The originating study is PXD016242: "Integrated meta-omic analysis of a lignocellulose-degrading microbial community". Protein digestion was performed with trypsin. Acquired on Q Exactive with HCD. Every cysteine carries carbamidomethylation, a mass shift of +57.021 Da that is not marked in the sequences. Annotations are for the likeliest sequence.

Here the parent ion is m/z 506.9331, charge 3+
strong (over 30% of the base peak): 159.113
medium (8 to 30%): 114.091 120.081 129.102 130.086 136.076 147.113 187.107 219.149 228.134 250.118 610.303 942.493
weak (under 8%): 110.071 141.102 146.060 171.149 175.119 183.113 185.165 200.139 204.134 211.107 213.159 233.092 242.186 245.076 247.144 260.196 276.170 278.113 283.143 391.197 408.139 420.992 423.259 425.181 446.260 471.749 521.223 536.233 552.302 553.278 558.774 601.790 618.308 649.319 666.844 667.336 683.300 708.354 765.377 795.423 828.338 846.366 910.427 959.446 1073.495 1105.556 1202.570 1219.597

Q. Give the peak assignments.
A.
  147.11 y1
  260.20 y2
  423.26 y3
  552.30 y4
  795.42 y6
  942.49 y7
  471.75 y7^2+
  1105.56 y8
  553.28 y8^2+
  1219.60 y9
  610.30 y9^2+
  666.84 y10^2+
  187.11 b2
  129.10 y1-H2O
  130.09 y1-NH3
  242.19 y2-H2O
  649.32 y5-H2O
  1202.57 y9-NH3
  601.79 y9-NH3^2+
  159.11 a2
  185.17 internal-VI-CO
  200.14 internal-IN-CO
  213.16 internal-VI
  228.13 internal-IN
  245.08 internal-DE
  250.12 internal-NY-CO
  276.17 internal-FK
  278.11 internal-NY
  391.20 internal-INY
  408.14 internal-DEY
  425.18 internal-NYF
  521.22 internal-DEYL
  536.23 internal-KDEY
  120.08 imm(F)
  136.08 imm(Y)

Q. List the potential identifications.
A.
1. SVINYFKDEYLK - confident

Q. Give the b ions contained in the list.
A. b2.

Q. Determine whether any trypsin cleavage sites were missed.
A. 1, on the C-terminal side of K7.

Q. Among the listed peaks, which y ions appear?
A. y1, y2, y3, y4, y6, y7, y8, y9 and y10.